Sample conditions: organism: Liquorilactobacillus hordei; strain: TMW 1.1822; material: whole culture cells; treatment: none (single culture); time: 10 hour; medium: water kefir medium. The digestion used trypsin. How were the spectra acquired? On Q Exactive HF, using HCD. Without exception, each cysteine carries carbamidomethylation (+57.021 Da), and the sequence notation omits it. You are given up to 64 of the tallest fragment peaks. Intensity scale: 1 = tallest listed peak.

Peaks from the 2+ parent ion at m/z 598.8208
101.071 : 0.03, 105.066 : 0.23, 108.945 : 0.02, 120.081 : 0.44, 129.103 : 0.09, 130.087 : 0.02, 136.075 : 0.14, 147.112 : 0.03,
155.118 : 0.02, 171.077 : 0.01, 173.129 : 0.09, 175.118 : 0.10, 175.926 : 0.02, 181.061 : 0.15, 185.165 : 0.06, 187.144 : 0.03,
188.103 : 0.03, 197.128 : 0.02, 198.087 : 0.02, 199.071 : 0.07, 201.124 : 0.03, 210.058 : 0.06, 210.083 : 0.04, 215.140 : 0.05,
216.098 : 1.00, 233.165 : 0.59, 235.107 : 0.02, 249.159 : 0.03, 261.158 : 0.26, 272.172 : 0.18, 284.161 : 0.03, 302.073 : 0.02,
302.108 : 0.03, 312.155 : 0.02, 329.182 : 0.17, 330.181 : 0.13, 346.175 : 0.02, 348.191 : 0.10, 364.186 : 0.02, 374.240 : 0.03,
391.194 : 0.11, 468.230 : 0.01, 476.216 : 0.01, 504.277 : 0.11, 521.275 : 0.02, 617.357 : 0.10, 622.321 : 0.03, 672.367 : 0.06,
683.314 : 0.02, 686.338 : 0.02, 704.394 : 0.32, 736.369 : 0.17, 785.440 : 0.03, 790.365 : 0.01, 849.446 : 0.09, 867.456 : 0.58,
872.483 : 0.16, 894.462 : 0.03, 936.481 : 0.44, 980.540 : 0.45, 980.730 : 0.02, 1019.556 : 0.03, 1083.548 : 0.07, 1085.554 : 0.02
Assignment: LFSINTM(ox)LNK
Conf.: high
Alternatives: none close
Mods: oxidation on M7
Molecular formula: C53H89N13O16S
Calculated mass: 1195.6271 Da
Error: -0.0 ppm
Cleavages seen: 9 of 9
Protein's organism: Liquorilactobacillus hordei
Precursor neutral mass: 1195.627 Da
Stretches of unproven order: none
Fragment matches:
ion	m/z
a_2	233.165
b_8	936.481
F immonium	120.081
b_2	261.158
y_6	736.369
int(INT)	329.182
y_8-CH4SO	872.483
b_3-H2O	330.181
b_3	348.191
y_7	849.446
y_1-H2O	129.103
y_9	1083.548
y_6-CH4SO	672.367
y_3	374.240
y_5	622.321
y_9-CH4SO	1019.556
y_1	147.112
y_4	521.275
y_1-NH3	130.087
int(INTM(ox))	476.216